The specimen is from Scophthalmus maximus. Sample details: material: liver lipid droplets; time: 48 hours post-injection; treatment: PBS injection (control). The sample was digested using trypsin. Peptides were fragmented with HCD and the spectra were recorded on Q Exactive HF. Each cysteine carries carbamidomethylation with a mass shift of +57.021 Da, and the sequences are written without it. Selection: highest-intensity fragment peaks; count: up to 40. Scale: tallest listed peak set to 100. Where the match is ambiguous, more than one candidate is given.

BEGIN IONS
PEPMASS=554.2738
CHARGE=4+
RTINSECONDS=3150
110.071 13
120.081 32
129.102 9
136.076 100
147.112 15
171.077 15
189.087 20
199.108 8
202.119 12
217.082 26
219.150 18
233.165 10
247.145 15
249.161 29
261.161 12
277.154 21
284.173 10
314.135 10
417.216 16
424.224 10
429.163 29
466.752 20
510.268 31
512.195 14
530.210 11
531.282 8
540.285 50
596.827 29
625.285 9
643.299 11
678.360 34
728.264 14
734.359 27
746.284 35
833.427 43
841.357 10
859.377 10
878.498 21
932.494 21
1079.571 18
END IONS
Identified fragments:
| m/z | ion |
|---|---|
| 147.112 | y1 |
| 284.173 | y2 |
| 510.268 | y4 |
| 734.359 | y6 |
| 833.427 | y7 |
| 417.216 | y7++ |
| 932.494 | y8 |
| 466.752 | y8++ |
| 1079.571 | y9 |
| 540.285 | y9++ |
| 596.827 | y10++ |
| 678.360 | y11++ |
| 217.082 | b2 |
| 314.135 | b3 |
| 530.210 | b5 |
| 746.284 | b7 |
| 859.377 | b8 |
| 129.102 | y1-H2O |
| 531.282 | y9-H2O++ |
| 512.195 | b5-H2O |
| 841.357 | b8-H2O |
| 189.087 | a2 |
| 199.108 | PT internal |
| 219.150 | FV-CO internal |
| 233.165 | LF-CO internal |
| 247.145 | FV internal |
| 249.161 | IY-CO internal |
| 261.161 | LF internal |
| 277.154 | IY internal |
| 424.224 | YLF internal |
| 429.163 | DPTD internal |
| 643.299 | PTDDTI internal |
| 110.071 | immonium H |
| 120.081 | immonium F |
| 136.076 | immonium Y |
Top hit: TDPTDDTIYLFVVSHPEHK
P(correct): 99%
Mods: none
Calculated mass: 2213.0641 Da
Error: +0.9 ppm
Bonds covered: 13 of 18
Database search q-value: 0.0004
Precursor neutral mass: 2213.066 Da
Termini: one end was not made by the enzyme